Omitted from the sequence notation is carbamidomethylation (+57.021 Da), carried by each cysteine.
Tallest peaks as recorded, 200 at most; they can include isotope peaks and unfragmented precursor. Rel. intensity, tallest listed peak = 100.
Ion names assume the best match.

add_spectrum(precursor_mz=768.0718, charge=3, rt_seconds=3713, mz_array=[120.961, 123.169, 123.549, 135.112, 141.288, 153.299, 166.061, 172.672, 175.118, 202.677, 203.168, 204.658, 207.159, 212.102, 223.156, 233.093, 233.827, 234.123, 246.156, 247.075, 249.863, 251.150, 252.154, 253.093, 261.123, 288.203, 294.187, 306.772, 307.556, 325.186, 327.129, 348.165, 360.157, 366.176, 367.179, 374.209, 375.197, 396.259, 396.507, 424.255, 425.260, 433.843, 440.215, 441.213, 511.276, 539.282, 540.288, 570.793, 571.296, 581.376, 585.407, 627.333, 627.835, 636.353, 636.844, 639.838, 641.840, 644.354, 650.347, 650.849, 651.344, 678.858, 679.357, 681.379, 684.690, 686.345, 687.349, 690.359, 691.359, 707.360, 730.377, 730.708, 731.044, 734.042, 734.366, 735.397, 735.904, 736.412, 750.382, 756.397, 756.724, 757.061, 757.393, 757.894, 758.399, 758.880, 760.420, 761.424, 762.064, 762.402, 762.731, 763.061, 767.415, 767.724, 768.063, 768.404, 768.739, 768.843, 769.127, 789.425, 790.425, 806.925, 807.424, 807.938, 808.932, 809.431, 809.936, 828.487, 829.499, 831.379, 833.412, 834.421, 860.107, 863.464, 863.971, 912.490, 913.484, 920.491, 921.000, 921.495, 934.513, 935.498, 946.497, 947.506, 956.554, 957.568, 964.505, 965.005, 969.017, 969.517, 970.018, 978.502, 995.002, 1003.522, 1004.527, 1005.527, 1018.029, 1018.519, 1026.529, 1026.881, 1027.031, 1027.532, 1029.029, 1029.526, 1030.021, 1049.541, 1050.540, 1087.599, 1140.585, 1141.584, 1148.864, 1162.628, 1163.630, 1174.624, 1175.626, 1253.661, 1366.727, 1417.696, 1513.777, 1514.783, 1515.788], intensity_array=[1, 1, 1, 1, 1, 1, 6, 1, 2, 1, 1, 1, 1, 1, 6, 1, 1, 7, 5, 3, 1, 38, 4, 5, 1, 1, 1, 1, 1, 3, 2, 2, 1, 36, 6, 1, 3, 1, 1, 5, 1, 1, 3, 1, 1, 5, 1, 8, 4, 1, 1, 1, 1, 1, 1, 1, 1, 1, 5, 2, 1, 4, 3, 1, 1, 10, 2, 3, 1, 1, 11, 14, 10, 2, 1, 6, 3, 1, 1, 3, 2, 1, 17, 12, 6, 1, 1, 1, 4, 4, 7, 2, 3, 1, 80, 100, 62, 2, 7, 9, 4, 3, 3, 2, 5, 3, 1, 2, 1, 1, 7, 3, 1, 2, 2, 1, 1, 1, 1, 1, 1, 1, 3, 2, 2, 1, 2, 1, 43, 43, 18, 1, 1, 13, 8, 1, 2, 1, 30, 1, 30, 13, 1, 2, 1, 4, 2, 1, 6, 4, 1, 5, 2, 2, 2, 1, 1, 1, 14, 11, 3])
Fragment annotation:
  969.517 y17^2 13C
  969.017 y17^2
  251.150 b2
  366.176 b3
  1027.031 y18^2 13C
  1026.529 y18^2
  970.018 y17^2 13C2
  757.393 y13^2
  730.708 y19^3 13C
  1513.777 y13
  1027.532 y18^2 13C2
  1003.522 y9
  757.894 y13^2 13C
  730.377 y19^3
  1514.783 y13 13C
  686.345 y6
  731.044 y19^3 13C2
  789.425 b7
  570.793 y10^2
  1004.527 y9 13C
  833.412 y7
  762.731 precursor-H2O^3 13C2
  1140.585 y10
  223.156 a2
  735.397 b13^2
  758.399 y13^2 13C2
  367.179 b3 13C
  650.347 b11^2
  1162.628 b10
  253.093 internal HD
  246.156 y2
  808.932 b14^2
  424.255 internal PNLV
  678.858 b12^2
  571.296 y10^2 13C
  762.402 precursor-H2O^3 13C
  1049.541 b9
  252.154 b2 13C
  1141.584 y10 13C
  790.425 b7 13C
  762.064 precursor-H2O^3
  375.197 y3
  807.424 y14^2 13C
  690.359 b6
  946.497 y8
  325.186 internal PNL
  1515.788 y13 13C2
  440.215 internal DPNL
  806.925 y14^2
  735.904 b13^2 13C
  809.431 b14^2 13C
  679.357 b12^2 13C
  834.421 y7 13C
  687.349 y6 13C
  1163.630 b10 13C
  175.118 y1
  1050.540 b9 13C
  763.061 precursor-H2O^3 13C3
  650.849 b11^2 13C
  348.165 b3-H2O
  1029.526 b18^2 13C
  863.971 y15^2 13C
  327.129 internal DPN
  947.506 y8 13C
  863.464 y15^2
  964.505 b17^2
  809.936 b14^2 13C2
  212.102 internal PN
  1029.029 b18^2
  1253.661 y11
  627.333 y11^2
  736.412 b13^2 13C2
  965.005 b17^2 13C
  921.495 y16^2 13C2
  684.690 y18^3
  1005.527 y9 13C2
  1030.021 b18^2 13C2
  920.491 y16^2
  691.359 b6 13C
  261.123 internal PY
  425.260 internal PNLV 13C
  921.000 y16^2 13C
  627.835 y11^2 13C
  374.209 internal PYL
Best match: LHDPNLVPYLHGLFPVDEAR (prob. 0.99)
Chemical formula: C107H160N28O29
Theoretical neutral mass: 2301.1906 Da
Error: +1.3 ppm
Explained intensity: 62%
Bond coverage: 16 of 19
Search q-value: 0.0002
From protein: Pre-mRNA-splicing factor cwf22 (cwf22, Q9P6R9)
Location: 560-579
Protein's organism: Schizosaccharomyces pombe
Residues whose order the peaks leave open: P8-Y9, P15-D17

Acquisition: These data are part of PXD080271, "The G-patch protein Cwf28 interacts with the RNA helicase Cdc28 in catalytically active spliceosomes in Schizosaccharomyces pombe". The sample was sourced from Schizosaccharomyces pombe. Recorded for this sample: strain: h- cwf28-TAP::KanMX4; genotype: Cwf28 C-terminally TAP-tagged; material: tandem affinity purification eluate from cells; treatment: bait: Cwf28-TAP; medium: YE + 5S, 32 °C; extract: tandem affinity purification, tryptic digest. The proteins underwent trypsin digestion. MS instrument: LTQ Orbitrap Elite | fragmentation: HCD.